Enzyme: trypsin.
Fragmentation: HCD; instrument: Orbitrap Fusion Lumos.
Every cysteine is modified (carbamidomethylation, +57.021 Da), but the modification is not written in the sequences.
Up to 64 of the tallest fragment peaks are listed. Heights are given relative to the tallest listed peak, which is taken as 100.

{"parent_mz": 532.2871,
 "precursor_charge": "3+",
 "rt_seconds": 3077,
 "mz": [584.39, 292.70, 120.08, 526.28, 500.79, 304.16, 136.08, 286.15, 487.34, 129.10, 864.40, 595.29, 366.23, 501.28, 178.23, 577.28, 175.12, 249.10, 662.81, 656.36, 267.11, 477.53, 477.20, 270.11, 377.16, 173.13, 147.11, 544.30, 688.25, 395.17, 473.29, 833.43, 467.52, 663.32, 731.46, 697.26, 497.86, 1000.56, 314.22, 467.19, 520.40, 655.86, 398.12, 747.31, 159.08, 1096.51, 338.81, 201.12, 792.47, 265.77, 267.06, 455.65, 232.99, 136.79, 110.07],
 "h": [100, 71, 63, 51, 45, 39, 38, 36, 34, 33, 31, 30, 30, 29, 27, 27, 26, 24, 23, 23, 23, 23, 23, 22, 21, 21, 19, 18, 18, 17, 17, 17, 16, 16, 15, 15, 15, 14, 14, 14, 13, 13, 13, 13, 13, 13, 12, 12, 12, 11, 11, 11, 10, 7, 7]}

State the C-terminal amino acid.
Arginine (R)

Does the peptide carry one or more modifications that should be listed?
No reportable modification.

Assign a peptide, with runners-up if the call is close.
EHQISPGDFPALKR [very high]

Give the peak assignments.
110.07 → imm. H
120.08 → imm. F
173.13 → int. IS-CO
175.12 → y1
201.12 → int. IS
249.10 → b2-H2O
267.11 → b2
270.11 → int. PGD
292.70 → y5(2+)
366.23 → y6(2+)
377.16 → b3-H2O
395.17 → b3
487.34 → y4
500.79 → y9(2+)
526.28 → precursor-H2O(3+)
544.30 → y10(2+)
577.28 → b5-H2O
584.39 → y5
595.29 → b5
655.86 → y12-H2O(2+)
656.36 → y12-NH3(2+)
731.46 → y6
864.40 → b8
1000.56 → y9

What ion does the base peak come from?
That peak, m/z 584.39, is y5: the last 5 residues (PALKR), charge 1+.

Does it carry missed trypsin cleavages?
The chain stayed uncut after K13, which makes 1.